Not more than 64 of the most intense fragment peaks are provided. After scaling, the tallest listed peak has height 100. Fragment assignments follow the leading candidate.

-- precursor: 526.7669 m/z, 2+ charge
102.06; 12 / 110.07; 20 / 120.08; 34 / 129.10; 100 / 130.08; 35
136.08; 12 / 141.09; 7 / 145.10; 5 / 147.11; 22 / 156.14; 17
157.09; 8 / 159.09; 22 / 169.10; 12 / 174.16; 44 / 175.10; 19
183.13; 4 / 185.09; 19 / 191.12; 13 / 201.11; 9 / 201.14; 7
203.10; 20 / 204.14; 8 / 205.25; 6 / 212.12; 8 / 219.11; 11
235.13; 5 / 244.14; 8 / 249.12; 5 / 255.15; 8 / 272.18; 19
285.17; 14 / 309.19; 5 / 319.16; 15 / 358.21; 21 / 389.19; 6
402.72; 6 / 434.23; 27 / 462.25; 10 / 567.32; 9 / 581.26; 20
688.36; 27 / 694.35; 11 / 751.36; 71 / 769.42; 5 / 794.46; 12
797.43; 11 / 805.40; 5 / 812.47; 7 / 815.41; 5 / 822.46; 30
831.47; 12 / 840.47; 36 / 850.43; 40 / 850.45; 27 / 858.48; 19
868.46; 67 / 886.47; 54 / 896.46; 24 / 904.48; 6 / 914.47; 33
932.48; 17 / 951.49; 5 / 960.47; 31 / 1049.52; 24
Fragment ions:
imm. F 120.08
b_2-H2O 185.09
b_2 203.10
y_3 319.16
y_5 581.26
y_6 694.35
y_7 751.36
y_8 850.43
y_9 951.49
ID: TTVGLFDDGK (very strong, 99%)
Mods: none; Chemical formula: C46H73N11O17; Mass error: +0.6 ppm; Share of listed intensity explained: 19%; Bond coverage: 6 of 9; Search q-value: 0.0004; Measured neutral mass: 1051.519 Da; Peptide ends: one end was not made by the enzyme; Residues whose order the peaks leave open: F6-D7, D8-K10

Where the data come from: The proteins were cleaved with trypsin.